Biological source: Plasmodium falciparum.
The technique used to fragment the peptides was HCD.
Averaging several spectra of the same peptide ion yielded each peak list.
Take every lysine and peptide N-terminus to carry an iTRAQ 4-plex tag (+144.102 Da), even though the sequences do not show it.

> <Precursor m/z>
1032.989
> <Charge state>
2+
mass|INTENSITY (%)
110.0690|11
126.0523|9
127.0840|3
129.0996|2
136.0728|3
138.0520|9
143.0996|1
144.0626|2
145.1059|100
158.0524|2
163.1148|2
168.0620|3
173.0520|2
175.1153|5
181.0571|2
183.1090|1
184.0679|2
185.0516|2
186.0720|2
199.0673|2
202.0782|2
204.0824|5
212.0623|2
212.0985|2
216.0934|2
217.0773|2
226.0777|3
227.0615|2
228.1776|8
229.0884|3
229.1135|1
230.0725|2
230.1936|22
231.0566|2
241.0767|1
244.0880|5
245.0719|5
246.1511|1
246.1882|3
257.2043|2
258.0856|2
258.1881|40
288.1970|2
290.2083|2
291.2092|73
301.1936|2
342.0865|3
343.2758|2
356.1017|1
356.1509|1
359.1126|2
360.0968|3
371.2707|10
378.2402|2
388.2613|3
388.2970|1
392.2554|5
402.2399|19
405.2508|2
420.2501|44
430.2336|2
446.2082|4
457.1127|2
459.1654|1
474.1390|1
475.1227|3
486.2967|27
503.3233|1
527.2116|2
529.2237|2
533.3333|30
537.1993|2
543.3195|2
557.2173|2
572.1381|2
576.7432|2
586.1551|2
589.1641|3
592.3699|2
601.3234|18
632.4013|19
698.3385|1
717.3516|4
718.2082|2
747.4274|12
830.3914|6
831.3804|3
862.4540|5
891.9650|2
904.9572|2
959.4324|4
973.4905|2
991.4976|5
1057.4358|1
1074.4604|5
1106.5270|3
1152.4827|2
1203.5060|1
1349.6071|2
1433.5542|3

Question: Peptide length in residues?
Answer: Peptide length = 15 residues.

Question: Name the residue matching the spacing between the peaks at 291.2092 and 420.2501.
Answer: Peak-to-peak difference 129.0409; matches glutamate (E), residue mass 129.0426.

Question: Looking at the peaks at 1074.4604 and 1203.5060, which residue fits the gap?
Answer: gap=129.0456; residue=glutamate (E); residue mass=129.0426

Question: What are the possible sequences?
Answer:
1) IIDDDNEDEDDVIEK: 99%

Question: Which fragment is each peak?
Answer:
whole tag: 145.1059
internal DN-CO: 202.0782
internal NE-CO: 216.0934
internal ED-CO: 217.0773
internal NE-H2O: 226.0777
internal ED-H2O: 227.0615
internal ID: 229.1135
internal DN: 230.0725
a1+: 230.1936
internal DD: 231.0566
internal NE: 244.0880
internal ED: 245.0719
b1+: 258.1881
y1+: 291.2092
internal DED-H2O: 342.0865
a2+: 343.2758
internal DNE: 359.1126
internal DED: 360.0968
b2+: 371.2707
y2-H2O+: 402.2399
y2+: 420.2501
internal IDDD: 459.1654
internal DDNE: 474.1390
internal DEDD: 475.1227
b3+: 486.2967
y3+: 533.3333
b4+: 601.3234
y4+: 632.4013
b5-H2O+: 698.3385
y5+: 747.4274
b6+: 830.3914
y6+: 862.4540
b7+: 959.4324
y7-H2O+: 973.4905
y7+: 991.4976
b8-NH3+: 1057.4358
b8+: 1074.4604
y8+: 1106.5270
b9+: 1203.5060
y10+: 1349.6071
b11+: 1433.5542

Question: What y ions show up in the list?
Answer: y1, y2, y3, y4, y5, y6, y7, y8 and y10.

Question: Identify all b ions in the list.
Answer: b1, b2, b3, b4, b6, b7, b8, b9 and b11.

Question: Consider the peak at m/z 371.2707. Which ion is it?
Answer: m/z 371.2707 is due to b2+, that is, the first 2 residues (II), charge 1+.